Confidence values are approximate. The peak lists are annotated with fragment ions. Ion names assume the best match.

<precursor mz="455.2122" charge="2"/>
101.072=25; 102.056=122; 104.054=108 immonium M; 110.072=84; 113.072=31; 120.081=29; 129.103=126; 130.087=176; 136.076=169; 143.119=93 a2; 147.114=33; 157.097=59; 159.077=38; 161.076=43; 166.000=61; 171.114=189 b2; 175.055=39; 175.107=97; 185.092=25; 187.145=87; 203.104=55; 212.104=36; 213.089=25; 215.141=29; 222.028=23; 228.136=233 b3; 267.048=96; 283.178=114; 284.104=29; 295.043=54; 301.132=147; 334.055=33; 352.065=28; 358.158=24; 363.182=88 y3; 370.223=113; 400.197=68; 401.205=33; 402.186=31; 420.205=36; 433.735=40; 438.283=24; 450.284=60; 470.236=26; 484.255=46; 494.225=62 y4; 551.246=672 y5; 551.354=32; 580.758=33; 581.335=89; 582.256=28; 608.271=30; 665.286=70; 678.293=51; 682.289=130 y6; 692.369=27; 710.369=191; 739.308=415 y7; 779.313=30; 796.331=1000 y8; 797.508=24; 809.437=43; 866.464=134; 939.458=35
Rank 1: LGGMGMGRM - 99%
Mods: none
Formula: C35H64N12O10S3
Calculated mass: 908.4030 Da
Precursor mass error: +7.5 ppm
Explained intensity: 48%
Cleavages seen: 6 of 8
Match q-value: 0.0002
Source protein: YggT family protein (C3Y92_10450, A0A4P6HK83)
Position in protein: 95-103
Stretches of unproven order: G7-M9

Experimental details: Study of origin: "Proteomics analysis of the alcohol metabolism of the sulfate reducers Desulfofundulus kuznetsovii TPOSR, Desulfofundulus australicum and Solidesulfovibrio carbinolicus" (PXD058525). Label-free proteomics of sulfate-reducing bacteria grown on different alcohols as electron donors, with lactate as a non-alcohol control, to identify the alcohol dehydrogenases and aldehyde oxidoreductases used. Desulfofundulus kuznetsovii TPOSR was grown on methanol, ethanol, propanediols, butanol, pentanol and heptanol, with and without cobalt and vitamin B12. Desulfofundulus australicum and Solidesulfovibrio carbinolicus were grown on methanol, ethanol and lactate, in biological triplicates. Digestion: trypsin. The instrument in this experiment was Orbitrap Exploris 480; ions were fragmented by HCD.